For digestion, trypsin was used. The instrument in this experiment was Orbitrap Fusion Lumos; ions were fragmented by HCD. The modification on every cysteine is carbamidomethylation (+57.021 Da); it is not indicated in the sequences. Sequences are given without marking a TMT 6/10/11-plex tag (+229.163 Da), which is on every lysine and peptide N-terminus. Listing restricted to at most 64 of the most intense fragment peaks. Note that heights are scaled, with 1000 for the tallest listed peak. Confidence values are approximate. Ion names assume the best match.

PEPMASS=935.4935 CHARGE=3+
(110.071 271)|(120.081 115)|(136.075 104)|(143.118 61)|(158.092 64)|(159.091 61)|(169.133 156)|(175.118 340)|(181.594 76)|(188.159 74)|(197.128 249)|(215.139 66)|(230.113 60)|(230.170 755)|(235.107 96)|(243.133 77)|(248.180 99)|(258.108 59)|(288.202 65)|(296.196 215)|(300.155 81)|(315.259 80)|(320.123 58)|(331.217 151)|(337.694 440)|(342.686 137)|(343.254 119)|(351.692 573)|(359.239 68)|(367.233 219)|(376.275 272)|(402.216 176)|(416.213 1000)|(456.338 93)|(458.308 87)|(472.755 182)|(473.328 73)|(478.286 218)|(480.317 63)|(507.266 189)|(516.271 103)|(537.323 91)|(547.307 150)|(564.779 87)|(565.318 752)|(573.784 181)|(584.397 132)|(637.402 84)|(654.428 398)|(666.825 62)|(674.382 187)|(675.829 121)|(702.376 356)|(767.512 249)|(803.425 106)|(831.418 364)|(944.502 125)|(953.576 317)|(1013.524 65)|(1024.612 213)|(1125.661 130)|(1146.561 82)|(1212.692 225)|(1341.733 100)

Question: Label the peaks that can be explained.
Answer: 175.118: y1 | 288.202: y2 | 359.239: y3 | 458.308: y4 | 654.428: y6 | 767.512: y7 | 953.576: y9 | 1024.612: y10 | 1125.661: y11 | 1212.692: y12 | 1341.733: y13 | 331.217: b1 | 478.286: b2 | 565.318: b3 | 702.376: b4 | 351.692: b4(2+) | 831.418: b5 | 416.213: b5(2+) | 944.502: b6 | 472.755: b6(2+) | 516.271: b7(2+) | 1146.561: b8 | 573.784: b8(2+) | 675.829: b10(2+) | 158.092: y1-NH3 | 637.402: y6-NH3 | 547.307: b3-H2O | 342.686: b4-H2O(2+) | 1013.524: b7-H2O | 507.266: b7-H2O(2+) | 564.779: b8-H2O(2+) | 666.825: b10-H2O(2+) | 537.323: a3 | 674.382: a4 | 803.425: a5 | 169.133: int PV-CO | 197.128: int PV | 215.139: int EL-CO | 230.113: int TAG | 235.107: int FS | 243.133: int EL | 258.108: int AGE | 296.196: int PVV | 300.155: int GLE | 320.123: int DFG | 367.233: int PVVA | 480.317: int PVVAI | 110.071: imm. H | 120.081: imm. F | 230.170: cleaved tag

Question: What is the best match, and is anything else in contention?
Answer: TFSHELSDFGLESTAGEIPVVAIR, probability 99%